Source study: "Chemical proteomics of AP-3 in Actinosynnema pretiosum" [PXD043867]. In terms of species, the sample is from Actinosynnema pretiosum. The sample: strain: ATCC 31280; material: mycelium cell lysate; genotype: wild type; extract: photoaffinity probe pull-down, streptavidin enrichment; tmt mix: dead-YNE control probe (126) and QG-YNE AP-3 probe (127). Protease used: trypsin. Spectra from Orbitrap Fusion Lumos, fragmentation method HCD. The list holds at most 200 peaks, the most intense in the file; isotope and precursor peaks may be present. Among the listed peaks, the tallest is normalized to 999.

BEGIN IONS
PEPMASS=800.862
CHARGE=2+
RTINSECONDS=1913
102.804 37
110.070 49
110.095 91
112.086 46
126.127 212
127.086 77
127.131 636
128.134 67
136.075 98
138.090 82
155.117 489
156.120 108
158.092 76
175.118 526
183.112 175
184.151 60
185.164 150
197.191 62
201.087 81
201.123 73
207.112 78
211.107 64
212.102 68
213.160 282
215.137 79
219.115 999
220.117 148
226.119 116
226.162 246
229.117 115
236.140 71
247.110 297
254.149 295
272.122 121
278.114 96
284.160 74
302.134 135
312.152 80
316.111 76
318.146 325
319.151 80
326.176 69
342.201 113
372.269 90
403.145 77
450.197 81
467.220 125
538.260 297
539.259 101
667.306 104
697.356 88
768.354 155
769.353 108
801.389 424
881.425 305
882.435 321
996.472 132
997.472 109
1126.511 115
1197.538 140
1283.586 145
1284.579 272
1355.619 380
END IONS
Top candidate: M[Oxidation]VASAEDLTEAYER
Posterior probability: 0.99
PTMs: oxidation on M1 | Formula: C66H105N17O27S | Monoisotopic mass: 1599.7087 Da | Intensity explained: 49% | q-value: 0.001 | From protein: biotin carboxylase (KCV87_34620, A0AA45R489) | Position in protein: 175-188 | Measured neutral mass: 1599.709 Da | Residues whose order the peaks leave open: M1-V2, S4-E6, Y12-E13
Assigned peaks:
112.086 immonium R-17
136.075 immonium Y
158.092 y1-17
175.118 y1
183.112 b2-64
219.115 a2
220.117 a2 iso1
247.110 b2
254.149 b3-64
302.134 int. TEA
316.111 int. AED
318.146 b3
319.151 b3 iso1
403.145 int. SAED
450.197 y3-17
467.220 y3
538.260 y4
539.259 y4 iso1
667.306 y5
768.354 y6
769.353 y6 iso1
881.425 y7
882.435 y7 iso1
996.472 y8
997.472 y8 iso1
1283.586 y11